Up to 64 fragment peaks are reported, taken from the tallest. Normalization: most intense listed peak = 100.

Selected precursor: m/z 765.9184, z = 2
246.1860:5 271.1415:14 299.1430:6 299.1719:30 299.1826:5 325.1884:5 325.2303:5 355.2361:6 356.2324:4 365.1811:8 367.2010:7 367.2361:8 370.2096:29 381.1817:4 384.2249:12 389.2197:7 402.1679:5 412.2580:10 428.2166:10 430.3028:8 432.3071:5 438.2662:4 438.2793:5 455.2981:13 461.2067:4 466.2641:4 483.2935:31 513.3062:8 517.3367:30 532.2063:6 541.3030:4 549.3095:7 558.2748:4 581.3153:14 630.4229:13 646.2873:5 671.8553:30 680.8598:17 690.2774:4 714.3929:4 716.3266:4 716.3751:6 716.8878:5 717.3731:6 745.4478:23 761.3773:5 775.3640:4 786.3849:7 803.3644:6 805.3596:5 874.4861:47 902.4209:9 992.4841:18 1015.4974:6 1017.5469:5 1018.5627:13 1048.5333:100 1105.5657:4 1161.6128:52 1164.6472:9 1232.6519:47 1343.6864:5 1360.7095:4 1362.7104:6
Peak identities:
- 246.1860: y2
- 271.1415: int. AQA
- 299.1719: b3
- 370.2096: b4
- 384.2249: int. AQAL
- 430.3028: y4
- 455.2981: a5
- 466.2641: b5-NH3
- 483.2935: b5
- 517.3367: y5
- 532.2063: int. LC[+71.0371]ED
- 581.3153: y10++
- 630.4229: y6
- 671.8553: y12-H2O++
- 680.8598: y12++
- 716.3751: y13++
- 745.4478: y7
- 786.3849: b7
- 874.4861: y8
- 1048.5333: y9
- 1161.6128: y10
- 1232.6519: y11
- 1343.6864: y12-NH3
- 1360.7095: y12
ID: VAQALC[+71.0371]EDLSALVK, 0.99
PTMs: propionamide on C6 | Chemical formula: C66H115N17O22S | Theoretical neutral mass: 1529.8123 Da | Error: +6.5 ppm | Cleavages seen: 11 of 13 | Protein match: Dystonin (DST, Q03001) | Protein positions: 4795-4808 | Measured neutral mass: 1529.822 Da
Likely co-fragmented peptide: LANELPDWFQTAK, charge 2, m/z 766.89; its peaks: b4 428.2166, b5 541.3030, y8 992.4841, y9 1105.5657

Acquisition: This sample is of Homo sapiens origin. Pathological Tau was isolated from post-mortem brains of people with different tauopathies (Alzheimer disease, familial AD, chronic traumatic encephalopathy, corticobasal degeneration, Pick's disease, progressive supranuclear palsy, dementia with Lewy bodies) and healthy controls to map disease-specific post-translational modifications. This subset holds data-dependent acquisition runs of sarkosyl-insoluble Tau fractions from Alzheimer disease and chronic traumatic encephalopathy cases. Recorded for this sample: material: cerebral cortex; clinical group: Alzheimer disease; extract: sarkosyl-insoluble fraction. enzyme=trypsin. What were the spectra measured on? timsTOF Pro.